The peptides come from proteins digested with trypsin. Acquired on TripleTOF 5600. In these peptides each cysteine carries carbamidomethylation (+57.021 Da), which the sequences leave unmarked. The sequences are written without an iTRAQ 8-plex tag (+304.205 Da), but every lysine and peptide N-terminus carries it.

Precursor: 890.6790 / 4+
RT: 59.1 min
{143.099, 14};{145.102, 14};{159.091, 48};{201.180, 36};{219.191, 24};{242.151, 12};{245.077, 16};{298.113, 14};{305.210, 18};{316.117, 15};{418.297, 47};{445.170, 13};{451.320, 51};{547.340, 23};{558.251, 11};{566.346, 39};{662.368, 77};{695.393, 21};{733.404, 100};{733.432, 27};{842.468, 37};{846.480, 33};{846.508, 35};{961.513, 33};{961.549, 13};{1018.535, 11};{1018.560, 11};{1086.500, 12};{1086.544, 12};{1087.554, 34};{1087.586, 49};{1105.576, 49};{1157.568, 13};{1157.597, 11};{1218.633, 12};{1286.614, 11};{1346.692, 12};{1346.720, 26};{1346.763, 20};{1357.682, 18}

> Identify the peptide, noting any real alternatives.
{"IEDAIDGSIQWLDSNQLAEADEFEDK": 0.99}

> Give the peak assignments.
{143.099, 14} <?>;{145.102, 14} <?>;{159.091, 48} <imm. W>;{201.180, 36} <?>;{219.191, 24} <?>;{242.151, 12} <int(IQ)>;{245.077, 16} <int(ED)>;{298.113, 14} <?>;{305.210, 18} <?>;{316.117, 15} <int(EDA)>;{418.297, 47} <b1>;{445.170, 13} <int(DSNQ)>;{451.320, 51} <y1>;{547.340, 23} <b2>;{558.251, 11} <?>;{566.346, 39} <y2>;{662.368, 77} <b3>;{695.393, 21} <y3>;{733.404, 100} <b4>;{733.432, 27} <?>;{842.468, 37} <y4>;{846.480, 33} <b5>;{846.508, 35} <?>;{961.513, 33} <b6>;{961.549, 13} <?>;{1018.535, 11} <b7>;{1018.560, 11} <?>;{1086.500, 12} <?>;{1086.544, 12} <y6>;{1087.554, 34} <b8-H2O>;{1087.586, 49} <?>;{1105.576, 49} <b8>;{1157.568, 13} <y7>;{1157.597, 11} <?>;{1218.633, 12} <b9>;{1286.614, 11} <y8>;{1346.692, 12} <?>;{1346.720, 26} <b10>;{1346.763, 20} <?>;{1357.682, 18} <?>

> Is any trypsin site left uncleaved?
The peptide contains none.

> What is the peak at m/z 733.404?
What appears at m/z 733.404 is b4, namely the first 4 residues (IEDA), charge 1+.

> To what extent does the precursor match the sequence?
The m/z calculates to 890.6939, so the error is -16.7 ppm.